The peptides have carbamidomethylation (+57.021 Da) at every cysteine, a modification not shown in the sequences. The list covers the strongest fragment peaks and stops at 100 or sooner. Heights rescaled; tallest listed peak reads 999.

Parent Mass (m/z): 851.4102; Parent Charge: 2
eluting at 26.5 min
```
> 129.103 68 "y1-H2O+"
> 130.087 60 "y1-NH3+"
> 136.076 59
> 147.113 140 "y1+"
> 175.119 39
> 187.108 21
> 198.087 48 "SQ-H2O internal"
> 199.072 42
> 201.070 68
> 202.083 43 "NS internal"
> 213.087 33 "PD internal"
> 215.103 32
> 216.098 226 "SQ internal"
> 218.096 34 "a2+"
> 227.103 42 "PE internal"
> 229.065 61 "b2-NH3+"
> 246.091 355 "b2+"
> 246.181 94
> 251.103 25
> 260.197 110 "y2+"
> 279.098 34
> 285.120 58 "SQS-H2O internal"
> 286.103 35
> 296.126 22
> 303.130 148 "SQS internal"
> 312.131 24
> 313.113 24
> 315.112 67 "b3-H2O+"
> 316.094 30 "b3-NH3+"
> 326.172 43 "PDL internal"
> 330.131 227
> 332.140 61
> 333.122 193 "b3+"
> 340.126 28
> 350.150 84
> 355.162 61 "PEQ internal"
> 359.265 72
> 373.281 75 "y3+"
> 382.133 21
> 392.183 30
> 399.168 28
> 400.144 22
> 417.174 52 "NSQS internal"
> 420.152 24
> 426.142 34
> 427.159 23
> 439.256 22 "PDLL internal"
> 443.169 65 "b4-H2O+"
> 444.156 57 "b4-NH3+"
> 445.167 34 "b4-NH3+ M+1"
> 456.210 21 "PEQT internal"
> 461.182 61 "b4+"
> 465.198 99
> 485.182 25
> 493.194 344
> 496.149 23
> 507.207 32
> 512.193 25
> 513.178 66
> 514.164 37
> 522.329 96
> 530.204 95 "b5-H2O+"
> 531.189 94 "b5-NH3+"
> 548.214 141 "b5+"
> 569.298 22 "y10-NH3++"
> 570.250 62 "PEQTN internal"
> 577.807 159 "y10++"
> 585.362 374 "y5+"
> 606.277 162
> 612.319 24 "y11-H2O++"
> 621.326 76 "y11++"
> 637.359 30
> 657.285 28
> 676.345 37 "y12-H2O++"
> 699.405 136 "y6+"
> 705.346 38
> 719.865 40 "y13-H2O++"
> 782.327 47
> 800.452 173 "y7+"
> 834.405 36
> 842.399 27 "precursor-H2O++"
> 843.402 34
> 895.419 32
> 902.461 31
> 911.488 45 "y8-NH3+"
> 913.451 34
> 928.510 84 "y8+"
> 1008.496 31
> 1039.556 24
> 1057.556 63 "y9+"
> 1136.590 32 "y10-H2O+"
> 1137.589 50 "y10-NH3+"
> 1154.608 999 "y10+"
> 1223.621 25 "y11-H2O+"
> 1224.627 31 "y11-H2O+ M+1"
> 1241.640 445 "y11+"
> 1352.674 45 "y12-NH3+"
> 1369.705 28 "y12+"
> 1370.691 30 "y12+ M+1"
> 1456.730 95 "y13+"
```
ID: MNSQSPEQTNPDLLK (very high, 99%)
Formula: C70H116N20O27S | Precursor mass error: +1.1 ppm | Bond coverage: 12 of 14 | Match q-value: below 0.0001 | Protein: Iron-sulfur cluster carrier protein (apbC, A0A6L9JHI3) | Position in protein: 1-15 | Organism: Photorhabdus laumondii | Measured neutral mass: 1700.806 Da | Order taken from the database: M1-N2, P11-D12

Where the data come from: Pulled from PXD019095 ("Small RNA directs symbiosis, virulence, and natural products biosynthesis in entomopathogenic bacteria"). This one is from Photorhabdus laumondii. Digest: trypsin. Spectra from Q Exactive.